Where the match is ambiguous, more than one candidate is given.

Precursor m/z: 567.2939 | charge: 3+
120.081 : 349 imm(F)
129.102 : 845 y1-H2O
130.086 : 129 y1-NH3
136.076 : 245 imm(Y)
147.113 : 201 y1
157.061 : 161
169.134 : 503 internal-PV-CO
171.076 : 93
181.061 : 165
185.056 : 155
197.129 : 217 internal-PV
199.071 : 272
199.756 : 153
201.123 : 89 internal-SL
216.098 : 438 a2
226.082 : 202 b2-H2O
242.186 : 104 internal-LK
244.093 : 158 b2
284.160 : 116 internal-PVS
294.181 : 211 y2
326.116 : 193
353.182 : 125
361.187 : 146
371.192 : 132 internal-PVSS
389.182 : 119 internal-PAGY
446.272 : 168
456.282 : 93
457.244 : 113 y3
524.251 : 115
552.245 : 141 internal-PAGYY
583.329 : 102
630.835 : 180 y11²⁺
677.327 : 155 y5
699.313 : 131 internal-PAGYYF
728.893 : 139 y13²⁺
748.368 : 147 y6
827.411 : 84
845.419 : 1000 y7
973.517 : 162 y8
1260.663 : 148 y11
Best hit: NEPVSSLKPAGYYFK (confident, 99%)
Modifications: none
Precursor error: -1.1 ppm
Backbone bonds with an ion: 9 of 14
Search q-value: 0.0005
Protein: Beta-glucuronidase (Gusb, P06760)
Order taken from the database: N1-E2, P3-V4, S5-L7, G11-Y12

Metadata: Sample from Rattus norvegicus. Sample details: method: nanoLC-MS/MS, data-dependent acquisition, label-free. The protein sample was treated with trypsin for digestion.